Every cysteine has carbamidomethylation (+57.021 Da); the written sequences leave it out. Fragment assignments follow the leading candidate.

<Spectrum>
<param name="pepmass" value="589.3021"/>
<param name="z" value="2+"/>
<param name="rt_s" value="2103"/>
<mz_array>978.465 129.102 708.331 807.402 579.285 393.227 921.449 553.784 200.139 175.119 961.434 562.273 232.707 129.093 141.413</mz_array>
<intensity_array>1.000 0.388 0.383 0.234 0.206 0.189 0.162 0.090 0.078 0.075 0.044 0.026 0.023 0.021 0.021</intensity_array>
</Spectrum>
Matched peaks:
m/z 175.12: y1 +R
m/z 393.23: y3 +AF
m/z 579.29: y5 +AD
m/z 708.33: y6 +E
m/z 807.40: y7 +V
m/z 921.45: y8 +N
m/z 978.47: y9 +G
m/z 553.78: y10²⁺ +K
m/z 200.14: b2 +AK
m/z 961.43: y9-NH3
Sequences that fit:
1. AKGNVEADAFR (firm, 99%)
Mods: none
Error: +0.8 ppm
Matched intensity: 84%
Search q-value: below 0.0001
Protein match: F-box only protein 22 (FBXO22, Q8NEZ5)
Organism: Homo sapiens
Precursor neutral mass: 1176.590 Da
Stretches of unproven order: A7-D8, A9-F10

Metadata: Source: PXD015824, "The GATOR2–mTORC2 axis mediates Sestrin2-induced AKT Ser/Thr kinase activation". The sample was prepared from Homo sapiens. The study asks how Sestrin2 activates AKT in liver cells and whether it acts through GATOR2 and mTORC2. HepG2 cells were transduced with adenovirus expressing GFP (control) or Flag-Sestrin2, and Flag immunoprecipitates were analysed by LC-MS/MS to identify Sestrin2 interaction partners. Recorded for this sample: strain: HepG2; material: cell lysate; extract: anti-Flag pull-down; time: 24 h after adenovirus. The proteins underwent trypsin digestion. The peptide ions were fragmented by HCD; the mass spectrometer was Orbitrap Fusion.